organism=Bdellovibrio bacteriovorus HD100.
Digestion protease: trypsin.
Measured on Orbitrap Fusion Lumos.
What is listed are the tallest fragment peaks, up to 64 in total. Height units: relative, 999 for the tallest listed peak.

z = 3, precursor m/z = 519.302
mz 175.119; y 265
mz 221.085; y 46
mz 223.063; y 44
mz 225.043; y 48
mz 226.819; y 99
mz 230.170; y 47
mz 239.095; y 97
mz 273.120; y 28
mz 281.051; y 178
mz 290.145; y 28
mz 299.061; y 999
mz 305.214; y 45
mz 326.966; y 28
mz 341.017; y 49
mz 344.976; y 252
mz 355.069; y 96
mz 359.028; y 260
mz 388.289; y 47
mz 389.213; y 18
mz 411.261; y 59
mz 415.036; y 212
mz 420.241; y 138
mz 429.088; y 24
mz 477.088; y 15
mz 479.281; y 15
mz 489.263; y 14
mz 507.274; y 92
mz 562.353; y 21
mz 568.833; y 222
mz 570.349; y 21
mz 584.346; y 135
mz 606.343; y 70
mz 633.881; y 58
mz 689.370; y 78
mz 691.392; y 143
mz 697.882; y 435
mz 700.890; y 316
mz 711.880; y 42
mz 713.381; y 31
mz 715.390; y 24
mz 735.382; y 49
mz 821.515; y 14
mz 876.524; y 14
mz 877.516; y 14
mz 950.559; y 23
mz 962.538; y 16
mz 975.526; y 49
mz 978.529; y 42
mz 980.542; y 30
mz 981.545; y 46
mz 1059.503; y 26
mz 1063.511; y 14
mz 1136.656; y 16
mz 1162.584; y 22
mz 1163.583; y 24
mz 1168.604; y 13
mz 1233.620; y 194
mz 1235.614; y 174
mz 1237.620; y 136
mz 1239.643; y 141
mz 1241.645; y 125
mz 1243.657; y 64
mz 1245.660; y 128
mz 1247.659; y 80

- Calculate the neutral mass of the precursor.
  A neutral mass of 1554.884 Da follows from (m/z − 1.00728) × 3.

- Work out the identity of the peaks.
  {"175.119": "y_1", "273.120": "y_2-NH3", "290.145": "y_2", "305.214": "tag ion", "389.213": "y_3", "411.261": "y_4++", "420.241": "b_1", "479.281": "a_2", "489.263": "b_2-H2O", "507.274": "b_2", "568.833": "y_7++", "584.346": "b_5++", "606.343": "b_3", "633.881": "b_6++", "691.392": "b_7++", "735.382": "b_4", "821.515": "y_4", "950.559": "y_5", "1136.656": "y_7"}

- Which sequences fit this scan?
  [+304.2071]-DSVEK[+304.2071]VDR - confident, 99%

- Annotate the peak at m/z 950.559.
  At m/z 950.559: y_5, corresponding to the last 5 residues (EKVDR), charge 1+.

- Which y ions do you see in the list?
  y1, y2, y3, y4, y5 and y7.

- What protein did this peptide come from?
  Methyl accepting chemotaxis protein (Bd1872, Q6MLY1), residues 57 to 64.